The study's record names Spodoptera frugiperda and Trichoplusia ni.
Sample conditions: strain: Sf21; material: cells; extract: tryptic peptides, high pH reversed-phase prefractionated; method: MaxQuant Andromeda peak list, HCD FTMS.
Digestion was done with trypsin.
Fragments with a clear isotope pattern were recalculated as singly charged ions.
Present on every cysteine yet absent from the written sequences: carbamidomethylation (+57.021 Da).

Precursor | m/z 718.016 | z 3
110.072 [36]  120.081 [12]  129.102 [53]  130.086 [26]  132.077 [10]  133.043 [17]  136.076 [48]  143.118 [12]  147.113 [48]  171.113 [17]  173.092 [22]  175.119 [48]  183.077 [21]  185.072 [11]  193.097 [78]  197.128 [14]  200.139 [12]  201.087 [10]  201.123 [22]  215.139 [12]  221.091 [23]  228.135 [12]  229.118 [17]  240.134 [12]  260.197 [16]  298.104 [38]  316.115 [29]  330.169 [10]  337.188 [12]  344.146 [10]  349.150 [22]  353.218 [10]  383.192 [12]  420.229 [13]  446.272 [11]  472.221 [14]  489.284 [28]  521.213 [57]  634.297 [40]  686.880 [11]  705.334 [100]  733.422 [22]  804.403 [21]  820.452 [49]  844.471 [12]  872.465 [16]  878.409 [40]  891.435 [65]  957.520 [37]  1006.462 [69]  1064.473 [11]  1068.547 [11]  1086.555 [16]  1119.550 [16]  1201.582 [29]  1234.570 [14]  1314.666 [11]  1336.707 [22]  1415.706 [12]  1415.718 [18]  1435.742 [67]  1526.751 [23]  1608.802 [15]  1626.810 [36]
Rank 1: GYQIM(ox)QTLDEHSSSITAVR (confidence 99%)
Monoisotopic mass: 2151.0266 Da
Matched intensity: 32%
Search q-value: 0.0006
From protein: Uncharacterized protein LOC118280268 isoform X1 (LOC118280268, A0A9R0E2U8)
Observed mass: 2151.026 Da
Order not fixed by the main ion series: G1-Y2, I4-Q6, S13-I15, T16-V18
Labelled peaks: H immonium (110.072), Y immonium (136.076), y1 (175.119), a2 (193.097), b2 (221.091), internal-TLD (330.169), b3 (349.150), y4 (446.272), y7 (733.422), y8 (820.452), y9 (957.520), y10-H2O (1068.547), y10 (1086.555), y11 (1201.582), y12 (1314.666), y13 (1415.718), y14-NH3 (1526.751), y15-CH4SO (1626.810)